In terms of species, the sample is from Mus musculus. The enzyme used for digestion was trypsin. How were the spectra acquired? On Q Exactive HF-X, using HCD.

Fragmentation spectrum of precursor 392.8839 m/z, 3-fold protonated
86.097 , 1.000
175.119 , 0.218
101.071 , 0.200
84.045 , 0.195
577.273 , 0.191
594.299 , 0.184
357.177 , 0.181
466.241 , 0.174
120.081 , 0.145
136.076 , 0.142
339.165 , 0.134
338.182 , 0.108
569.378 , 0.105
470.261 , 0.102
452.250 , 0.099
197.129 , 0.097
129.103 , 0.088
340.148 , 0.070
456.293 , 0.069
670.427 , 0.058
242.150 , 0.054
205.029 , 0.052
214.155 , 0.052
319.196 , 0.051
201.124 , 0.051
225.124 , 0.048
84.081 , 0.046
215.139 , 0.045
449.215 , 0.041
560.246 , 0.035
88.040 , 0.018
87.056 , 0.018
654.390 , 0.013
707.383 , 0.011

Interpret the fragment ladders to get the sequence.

Since the precursor at m/z 392.8839 has charge 3+, its neutral mass is 1175.630 Da.

y ions in order from the C-terminus, measured from water plus a proton (19.018):
y1 175.119: +156.101 = R
y2 338.182: +163.063 = Y
y3 466.241: +128.059 = Q
y4 594.299: +128.058 = Q
y5 707.383: +113.084 = L/I
MH+ minus the last y ion: 469.25 = an unassigned stretch

Here is the b series, read from the N-terminus and starting from a proton (1.007):
b2 242.150: +241.143 = a gap that may be L/I + Q (this step gives no order)
b3 357.177: +115.027 = D
b4 470.261: +113.084 = L/I

So far the sequence reads [241.143]DLLQQYR, with masses in place of the unread parts. Each L may be isoleucine.

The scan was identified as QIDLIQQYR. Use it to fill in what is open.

241.143: QI, 241.143 by calculation
Peptide mass: 1175.630 Da (calculated).

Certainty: confident, 99%
Annotated peaks: [(86.097, "imm. L/I"), (175.119, "y1"), (101.071, "a1"), (84.045, "imm. Q-NH3"), (577.273, "y4-NH3"), (594.299, "y4"), (357.177, "b3"), (466.241, "y3"), (136.076, "imm. Y"), (339.165, "b3-H2O"), (338.182, "y2"), (470.261, "b4"), (452.250, "b4-H2O"), (340.148, "b3-NH3"), (242.150, "b2"), (214.155, "a2"), (225.124, "b2-NH3"), (449.215, "y3-NH3"), (88.040, "imm. D"), (707.383, "y5")]